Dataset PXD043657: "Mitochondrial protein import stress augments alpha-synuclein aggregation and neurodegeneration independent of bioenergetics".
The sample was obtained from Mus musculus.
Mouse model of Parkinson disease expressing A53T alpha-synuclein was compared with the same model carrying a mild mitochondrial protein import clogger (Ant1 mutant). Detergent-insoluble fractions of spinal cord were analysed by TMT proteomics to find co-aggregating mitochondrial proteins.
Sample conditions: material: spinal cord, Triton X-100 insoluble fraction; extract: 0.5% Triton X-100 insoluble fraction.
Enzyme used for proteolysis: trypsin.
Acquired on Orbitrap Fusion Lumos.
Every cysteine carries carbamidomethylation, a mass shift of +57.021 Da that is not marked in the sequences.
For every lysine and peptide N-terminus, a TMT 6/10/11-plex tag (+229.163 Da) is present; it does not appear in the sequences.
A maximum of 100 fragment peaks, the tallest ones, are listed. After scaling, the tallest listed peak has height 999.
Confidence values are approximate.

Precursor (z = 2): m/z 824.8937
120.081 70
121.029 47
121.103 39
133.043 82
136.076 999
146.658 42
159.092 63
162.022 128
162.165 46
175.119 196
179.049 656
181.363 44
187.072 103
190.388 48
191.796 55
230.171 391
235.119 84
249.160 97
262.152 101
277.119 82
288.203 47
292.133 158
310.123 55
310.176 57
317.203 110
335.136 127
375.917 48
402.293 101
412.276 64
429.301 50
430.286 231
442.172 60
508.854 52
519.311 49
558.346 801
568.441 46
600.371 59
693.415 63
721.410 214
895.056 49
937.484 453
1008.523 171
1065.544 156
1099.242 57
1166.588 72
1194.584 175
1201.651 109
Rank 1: SIQYTDAGEYIC
How sure: high, 99%
Competing matches: none found
Calculated monoisotopic mass: 1647.7653 Da | Mass error: +4.6 ppm | Share of listed intensity explained: 71% | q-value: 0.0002 | Protein match: Neural cell adhesion molecule 1 (Ncam1, P13595) | Residues: 375-386 | Precursor neutral mass: 1647.773 Da | Order not fixed by the main ion series: T5-D6
Marked peaks:
  136.08 Y immonium
  558.35 b3+
  179.05 y1+
  937.48 b6+
  230.17 cleaved tag
  430.29 b2+
  721.41 b4+
  1194.58 b9+
  1008.52 b7+
  292.13 y2+
  1065.54 b8+
  317.20 b1+
  187.07 DA internal
  402.29 a2+
  133.04 C(cam) immonium
  1166.59 a9+
  412.28 b2-H2O+
  693.42 a4+